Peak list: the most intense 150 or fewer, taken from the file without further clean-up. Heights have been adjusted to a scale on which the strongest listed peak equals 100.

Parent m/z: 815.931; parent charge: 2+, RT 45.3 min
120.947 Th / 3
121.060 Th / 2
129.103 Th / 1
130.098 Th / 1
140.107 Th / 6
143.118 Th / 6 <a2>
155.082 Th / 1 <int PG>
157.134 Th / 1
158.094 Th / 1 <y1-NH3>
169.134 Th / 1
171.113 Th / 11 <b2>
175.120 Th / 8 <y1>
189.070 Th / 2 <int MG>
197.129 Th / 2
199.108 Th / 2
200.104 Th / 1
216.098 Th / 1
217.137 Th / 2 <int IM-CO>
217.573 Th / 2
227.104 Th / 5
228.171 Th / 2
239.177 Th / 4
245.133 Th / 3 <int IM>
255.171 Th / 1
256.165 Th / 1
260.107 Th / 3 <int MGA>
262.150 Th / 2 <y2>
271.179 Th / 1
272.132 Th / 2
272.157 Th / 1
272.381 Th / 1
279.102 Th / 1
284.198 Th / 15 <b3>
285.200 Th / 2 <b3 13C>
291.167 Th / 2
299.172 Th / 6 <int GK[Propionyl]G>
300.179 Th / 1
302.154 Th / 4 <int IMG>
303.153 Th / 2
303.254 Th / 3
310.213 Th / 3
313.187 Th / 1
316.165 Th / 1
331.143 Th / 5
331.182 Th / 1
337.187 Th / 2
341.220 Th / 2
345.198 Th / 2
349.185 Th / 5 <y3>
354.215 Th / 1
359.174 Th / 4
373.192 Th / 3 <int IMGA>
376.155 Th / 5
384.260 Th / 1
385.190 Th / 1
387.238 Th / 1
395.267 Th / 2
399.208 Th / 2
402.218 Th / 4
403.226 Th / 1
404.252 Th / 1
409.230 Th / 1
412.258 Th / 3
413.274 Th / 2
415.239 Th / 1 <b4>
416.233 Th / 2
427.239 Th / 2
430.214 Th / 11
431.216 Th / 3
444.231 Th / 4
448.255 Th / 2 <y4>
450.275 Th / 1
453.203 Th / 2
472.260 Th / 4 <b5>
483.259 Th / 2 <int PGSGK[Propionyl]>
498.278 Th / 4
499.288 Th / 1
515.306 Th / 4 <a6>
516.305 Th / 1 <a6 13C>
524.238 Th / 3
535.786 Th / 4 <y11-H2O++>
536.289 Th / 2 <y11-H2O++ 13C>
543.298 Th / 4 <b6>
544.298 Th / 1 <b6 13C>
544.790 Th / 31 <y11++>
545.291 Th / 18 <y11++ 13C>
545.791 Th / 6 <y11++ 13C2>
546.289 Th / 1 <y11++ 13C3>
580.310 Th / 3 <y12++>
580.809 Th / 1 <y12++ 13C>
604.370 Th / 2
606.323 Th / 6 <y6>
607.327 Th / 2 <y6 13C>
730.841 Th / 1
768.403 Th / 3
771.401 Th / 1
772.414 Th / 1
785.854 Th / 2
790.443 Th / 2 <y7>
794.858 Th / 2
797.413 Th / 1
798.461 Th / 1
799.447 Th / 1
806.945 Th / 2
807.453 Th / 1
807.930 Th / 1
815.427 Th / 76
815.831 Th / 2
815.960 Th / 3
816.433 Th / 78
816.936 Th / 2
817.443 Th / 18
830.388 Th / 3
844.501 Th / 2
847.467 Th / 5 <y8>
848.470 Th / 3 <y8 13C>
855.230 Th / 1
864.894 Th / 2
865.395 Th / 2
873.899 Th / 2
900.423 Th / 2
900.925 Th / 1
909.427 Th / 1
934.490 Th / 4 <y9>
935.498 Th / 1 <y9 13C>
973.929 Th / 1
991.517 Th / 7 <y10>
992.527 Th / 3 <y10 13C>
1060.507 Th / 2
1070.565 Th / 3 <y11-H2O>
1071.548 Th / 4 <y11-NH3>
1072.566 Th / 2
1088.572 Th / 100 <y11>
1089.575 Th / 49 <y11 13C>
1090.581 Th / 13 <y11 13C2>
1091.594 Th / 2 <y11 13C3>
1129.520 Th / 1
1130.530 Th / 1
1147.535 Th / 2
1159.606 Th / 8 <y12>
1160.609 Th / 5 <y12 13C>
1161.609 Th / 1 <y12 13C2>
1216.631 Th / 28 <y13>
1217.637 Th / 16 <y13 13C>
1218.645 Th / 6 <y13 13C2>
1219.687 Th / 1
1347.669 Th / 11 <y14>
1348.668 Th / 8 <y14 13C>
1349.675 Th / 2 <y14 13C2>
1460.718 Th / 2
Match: AVIMGAPGSGK[Propionyl]GTVSSR
Chance of being right: 90%
Not ruled out: none
Elemental formula: C68H119N21O23S
Intensity explained: 56%
Cleavages seen: 14 of 16
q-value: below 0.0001
Protein: GTP:AMP phosphotransferase AK3, mitochondrial (AK3, Q9UIJ7)
Protein positions: 10-26
Precursor neutral mass: 1629.847 Da
Residues the ladder does not order: A1-V2, G12-T13

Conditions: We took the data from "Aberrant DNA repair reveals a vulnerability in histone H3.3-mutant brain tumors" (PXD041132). The sample material stems from Homo sapiens. Sample details: strain: U2OS; material: cells (histone gel bands from total extract). Protease for the digest: trypsin. Fragmentation by HCD; spectra measured on Q Exactive HF.